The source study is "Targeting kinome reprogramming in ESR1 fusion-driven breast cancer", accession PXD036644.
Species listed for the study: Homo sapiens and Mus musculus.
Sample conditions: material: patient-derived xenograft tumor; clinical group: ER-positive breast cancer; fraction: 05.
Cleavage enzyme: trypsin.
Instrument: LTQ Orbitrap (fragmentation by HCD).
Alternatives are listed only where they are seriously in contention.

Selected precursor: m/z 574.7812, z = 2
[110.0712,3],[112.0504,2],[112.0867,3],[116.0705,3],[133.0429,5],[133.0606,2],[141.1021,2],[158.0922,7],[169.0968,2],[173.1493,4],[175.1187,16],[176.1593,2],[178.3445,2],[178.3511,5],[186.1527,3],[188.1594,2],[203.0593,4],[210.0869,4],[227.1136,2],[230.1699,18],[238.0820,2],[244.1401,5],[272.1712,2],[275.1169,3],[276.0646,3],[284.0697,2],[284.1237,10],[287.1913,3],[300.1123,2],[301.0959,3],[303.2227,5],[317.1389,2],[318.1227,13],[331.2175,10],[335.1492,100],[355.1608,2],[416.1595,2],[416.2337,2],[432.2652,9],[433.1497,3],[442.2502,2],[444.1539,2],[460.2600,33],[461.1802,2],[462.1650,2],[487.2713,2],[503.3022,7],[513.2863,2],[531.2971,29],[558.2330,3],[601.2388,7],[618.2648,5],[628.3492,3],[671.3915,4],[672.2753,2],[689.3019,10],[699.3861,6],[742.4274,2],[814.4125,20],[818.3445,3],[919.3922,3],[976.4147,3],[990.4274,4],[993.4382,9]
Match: (+229.16)-TEAPADC(+57.02)R, 0.99
Mods: a TMT 6/10/11-plex tag on the N-terminus and carbamidomethylation on C7
Formula: C43[13C]4H78N13[15N]O17S
Theoretical neutral mass: 1147.5495 Da
Matched intensity: 79%
Bond coverage: 7 of 7
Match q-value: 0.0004
Precursor neutral mass: 1147.548 Da
Cleavage: one end was not made by the enzyme
Stretches of unproven order: none
Marked peaks:
y2: 335.1492
b2: 460.2600
b3: 531.2971
b6: 814.4125
cleaved tag: 230.1699
y1: 175.1187
y2-NH3: 318.1227
PAD internal: 284.1237
y6: 689.3019
b1: 331.2175
a2: 432.2652
y1-NH3: 158.0922
a3: 503.3022
y5-NH3: 601.2388
b5: 699.3861
imm(C(cam)): 133.0429
a1: 303.2227
y5: 618.2648
a5: 671.3915
b4: 628.3492
y7: 818.3445
y3-NH3: 433.1497
DC(+57.02) internal: 276.0646
imm(R-NH3): 112.0867
AP internal: 169.0968
PADC(+57.02) internal: 444.1539
b2-H2O: 442.2502
AP-CO internal: 141.1021
APAD internal: 355.1608
y6-NH3: 672.2753
b3-H2O: 513.2863
y2-H2O: 317.1389